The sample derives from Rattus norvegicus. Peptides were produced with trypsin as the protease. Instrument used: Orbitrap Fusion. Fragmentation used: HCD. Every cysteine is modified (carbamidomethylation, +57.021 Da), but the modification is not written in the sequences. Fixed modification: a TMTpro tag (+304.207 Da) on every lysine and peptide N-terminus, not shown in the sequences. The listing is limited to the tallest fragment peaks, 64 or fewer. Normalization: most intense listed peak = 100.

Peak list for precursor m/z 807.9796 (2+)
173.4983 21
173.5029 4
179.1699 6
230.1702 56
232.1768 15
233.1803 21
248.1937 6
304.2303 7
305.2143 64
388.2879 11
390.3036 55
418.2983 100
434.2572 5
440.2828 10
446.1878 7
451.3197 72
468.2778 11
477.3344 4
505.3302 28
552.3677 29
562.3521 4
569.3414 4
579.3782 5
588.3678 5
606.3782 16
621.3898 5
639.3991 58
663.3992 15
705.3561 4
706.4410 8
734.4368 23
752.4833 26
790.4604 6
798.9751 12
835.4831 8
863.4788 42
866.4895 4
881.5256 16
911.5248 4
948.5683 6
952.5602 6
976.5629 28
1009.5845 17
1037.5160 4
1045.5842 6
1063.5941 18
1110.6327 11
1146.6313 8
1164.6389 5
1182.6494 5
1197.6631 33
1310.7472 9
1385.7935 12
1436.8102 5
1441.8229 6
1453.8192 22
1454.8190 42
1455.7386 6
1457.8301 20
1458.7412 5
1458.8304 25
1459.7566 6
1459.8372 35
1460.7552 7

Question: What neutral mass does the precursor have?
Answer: 1613.945 Da [(m/z − 1.00728) × 2].

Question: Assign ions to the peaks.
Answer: 451.3197 (y1 +K), 552.3677 (y2 +T), 639.3991 (y3 +S), 752.4833 (y4 +L), 881.5256 (y5 +E), 952.5602 (y6 +A), 1009.5845 (y7 +G), 1110.6327 (y8 +T), 1197.6631 (y9 +S), 418.2983 (b1 +I), 505.3302 (b2 +S), 606.3782 (b3 +T), 663.3992 (b4 +G), 734.4368 (b5 +A), 863.4788 (b6 +E), 976.5629 (b7 +L), 1063.5941 (b8 +S), 1164.6389 (b9 +T), 621.3898 (y3-H2O), 588.3678 (b3-H2O), 1045.5842 (b8-H2O), 1146.6313 (b9-H2O), 390.3036 (a1), 477.3344 (a2), 706.4410 (a5), 835.4831 (a6), 948.5683 (a7), 798.9751 (prec-H2O²⁺), 305.2143 (cleaved tag)

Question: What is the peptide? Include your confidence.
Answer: ISTGAELSTK (confidence 99%)

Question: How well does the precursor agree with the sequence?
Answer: Theoretical m/z = 807.9815, thus error = -2.4 ppm.

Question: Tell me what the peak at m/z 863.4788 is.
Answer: The peak at m/z 863.4788 belongs to b6, i.e. the first 6 residues (ISTGAE), charge 1+.

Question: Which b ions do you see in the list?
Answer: b1, b2, b3, b4, b5, b6, b7, b8 and b9.